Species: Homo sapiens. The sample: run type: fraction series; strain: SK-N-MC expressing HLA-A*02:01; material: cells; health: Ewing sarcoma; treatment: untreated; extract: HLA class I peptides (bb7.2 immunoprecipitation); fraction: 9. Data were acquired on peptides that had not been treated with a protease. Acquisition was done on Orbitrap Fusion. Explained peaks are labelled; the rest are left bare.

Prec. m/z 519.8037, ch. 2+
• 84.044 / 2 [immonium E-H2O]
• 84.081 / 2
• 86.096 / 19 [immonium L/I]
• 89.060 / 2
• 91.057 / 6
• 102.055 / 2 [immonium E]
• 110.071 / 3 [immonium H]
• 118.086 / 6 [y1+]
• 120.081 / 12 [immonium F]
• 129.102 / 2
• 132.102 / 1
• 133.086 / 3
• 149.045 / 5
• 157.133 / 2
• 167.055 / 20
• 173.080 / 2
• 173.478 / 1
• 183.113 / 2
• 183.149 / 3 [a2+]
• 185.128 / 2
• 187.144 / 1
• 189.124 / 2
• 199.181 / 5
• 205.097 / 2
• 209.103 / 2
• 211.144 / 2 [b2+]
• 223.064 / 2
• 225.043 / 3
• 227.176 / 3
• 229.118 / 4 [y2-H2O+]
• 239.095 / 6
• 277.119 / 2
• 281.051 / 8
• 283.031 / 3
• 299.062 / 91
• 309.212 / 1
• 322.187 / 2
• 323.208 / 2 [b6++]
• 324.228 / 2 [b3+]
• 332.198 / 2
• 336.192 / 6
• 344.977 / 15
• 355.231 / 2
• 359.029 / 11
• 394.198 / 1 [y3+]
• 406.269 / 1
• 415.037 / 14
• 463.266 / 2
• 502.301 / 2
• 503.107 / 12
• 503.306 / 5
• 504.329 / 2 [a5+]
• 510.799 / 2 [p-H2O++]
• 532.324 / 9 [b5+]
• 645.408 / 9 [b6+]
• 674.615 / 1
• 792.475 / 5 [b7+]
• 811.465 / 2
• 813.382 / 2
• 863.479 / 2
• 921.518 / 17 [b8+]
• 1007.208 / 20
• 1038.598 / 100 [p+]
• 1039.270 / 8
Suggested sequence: PLLHAIFEV (99%)
Mods: none
Elemental formula: C51H79N11O12
Intensity explained: 41%
Cleavages seen: 6 of 8
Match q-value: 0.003
Protein: Exportin-T (XPOT, O43592)
Species: Homo sapiens
Measured neutral mass: 1037.593 Da